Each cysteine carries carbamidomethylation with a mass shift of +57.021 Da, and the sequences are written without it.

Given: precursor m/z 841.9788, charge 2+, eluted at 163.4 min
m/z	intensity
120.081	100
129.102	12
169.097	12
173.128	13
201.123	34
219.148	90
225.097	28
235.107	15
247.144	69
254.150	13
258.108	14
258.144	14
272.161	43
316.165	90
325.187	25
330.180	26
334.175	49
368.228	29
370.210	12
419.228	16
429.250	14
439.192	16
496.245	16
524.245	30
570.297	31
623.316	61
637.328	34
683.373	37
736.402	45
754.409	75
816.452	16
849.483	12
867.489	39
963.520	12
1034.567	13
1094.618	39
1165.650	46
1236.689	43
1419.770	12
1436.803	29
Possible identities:
- VFSLAANLIAIDSHVL 99%
Modified residues: none | Elemental formula: C78H127N19O22 | Mass error: +1.6 ppm | Share of listed intensity explained: 77% | Cleavages seen: 9 of 15 | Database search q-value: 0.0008 | Neutral mass: 1681.943 Da | Order not fixed by the main ion series: V1-F2, N7-L8, I11-S13, H14-L16
Ions assigned: 368.23 (y3); 683.37 (y6); 754.41 (y7); 867.49 (y8); 1094.62 (y10); 1165.65 (y11); 1236.69 (y12); 1436.80 (y14); 247.14 (b2); 334.18 (b3); 816.45 (b8); 736.40 (y7-H2O); 849.48 (y8-H2O); 1419.77 (y14-NH3); 316.17 (b3-H2O); 429.25 (b4-H2O); 219.15 (a2); 173.13 (internal SL-CO); 201.12 (internal SL); 225.10 (internal SH); 235.11 (internal FS); 254.15 (internal SLA-H2O); 272.16 (internal SLA); 370.21 (internal LAAN); 419.23 (internal FSLA); 439.19 (internal DSHV); 120.08 (imm. F)

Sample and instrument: Peptides were generated by digestion with trypsin. Spectra were acquired on Q Exactive Plus.